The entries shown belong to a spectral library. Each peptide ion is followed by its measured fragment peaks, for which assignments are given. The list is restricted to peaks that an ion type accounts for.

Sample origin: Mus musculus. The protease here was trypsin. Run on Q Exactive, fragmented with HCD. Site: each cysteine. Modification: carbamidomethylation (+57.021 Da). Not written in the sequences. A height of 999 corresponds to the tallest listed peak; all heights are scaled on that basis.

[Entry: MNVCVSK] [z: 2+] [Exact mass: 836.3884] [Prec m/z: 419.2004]
# MZ,INTENSITY,Annotation
60.045,39,imm(S)
72.081,253,imm(V)
84.081,209,imm(K-NH3)
87.056,39,imm(N)
101.107,22,imm(K)
104.053,999,imm(M)
129.102,370,y1-H2O
130.086,81,y1-NH3
133.043,57,imm(C(cam))
147.112,177,y1
216.133,51,y2-H2O
218.095,17,a2
229.063,66,b2-NH3
234.144,253,y2
246.090,171,b2
328.131,17,b3-NH3
329.127,24,int CVS-H2O
333.212,124,y3
345.158,38,b3
347.138,33,int CVS
359.174,17,int VCV
374.148,94,int NVC
493.242,209,y4
592.310,153,y5
689.325,79,y6-NH3
706.352,143,y6
Posterior probability: 99%

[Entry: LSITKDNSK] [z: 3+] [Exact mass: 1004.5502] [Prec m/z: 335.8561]
# MZ,INTENSITY,Annotation
74.060,30,y1++
84.081,150,imm(K-NH3)
86.097,999,imm(L/I)
87.055,30,imm(N)
129.102,180,y1-H2O
130.086,45,y1-NH3
147.112,47,y1
173.128,635,a2
183.112,11,b2-H2O
187.143,39,int IT-CO
201.122,101,b2
212.138,12,int TK-H2O
215.138,15,int IT
216.133,11,y2-H2O
230.149,35,int TK
234.144,33,y2
287.644,14,y5-NH3++
296.157,13,y5++
331.160,11,y3-NH3
337.676,16,y6-H2O++
345.175,14,int TKD
346.681,91,y6++
348.187,64,y3
403.223,21,y7++
437.734,14,y8-H2O++
445.202,13,y4-H2O
446.186,13,y4-NH3
446.739,58,y8++
459.218,13,int TKDN
463.213,128,y4
573.297,14,y5-H2O
591.308,82,y5
674.345,37,y6-H2O
675.330,26,y6-NH3
692.355,248,y6
Posterior probability: 99%

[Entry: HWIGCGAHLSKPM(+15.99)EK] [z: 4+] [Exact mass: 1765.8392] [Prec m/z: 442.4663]
# MZ,INTENSITY,Annotation
129.102,871,y1-H2O
130.086,334,y1-NH3
133.042,441,imm(C(cam))
147.112,364,y1
159.091,878,imm(W)
260.625,248,y4++
296.150,931,a2
324.145,999,b2
423.190,297,y3
456.244,584,y4-CH4SO
520.243,882,y4
633.816,496,y12-CH4SO++
637.306,281,y11++
665.814,830,y12++
671.370,354,y6-CH4SO
735.371,332,y6
Posterior probability: 99%

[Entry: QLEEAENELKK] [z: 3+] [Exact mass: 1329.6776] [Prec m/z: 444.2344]
# MZ,INTENSITY,Annotation
101.071,100,a1
102.055,999,imm(E)
129.102,891,y1-H2O
130.086,303,y1-NH3
147.113,455,y1
214.155,192,a2
224.139,223,b2-H2O
225.123,177,b2-NH3
257.197,56,y2-H2O
275.207,230,y2
312.119,119,int EEA-H2O
316.192,59,y5++
330.129,52,int EEA
353.182,218,b3-H2O
354.165,89,b3-NH3
355.124,58,int ENE-H2O
357.176,85,int NEL
371.708,102,y6-H2O++
373.135,53,int ENE
380.713,72,y6++
388.292,175,y3
416.232,199,y7++
438.230,48,prec-H2O+++
471.749,215,y8-H2O++
482.225,359,b4-H2O
499.323,104,y4-H2O
517.334,105,y4
536.270,211,y9-H2O++
553.261,302,b5-H2O
614.351,121,y5-NH3
631.377,345,y5
682.305,98,b6-H2O
742.405,47,y6-H2O
760.417,124,y6
796.350,49,b7-H2O
831.457,179,y7
Posterior probability: 99%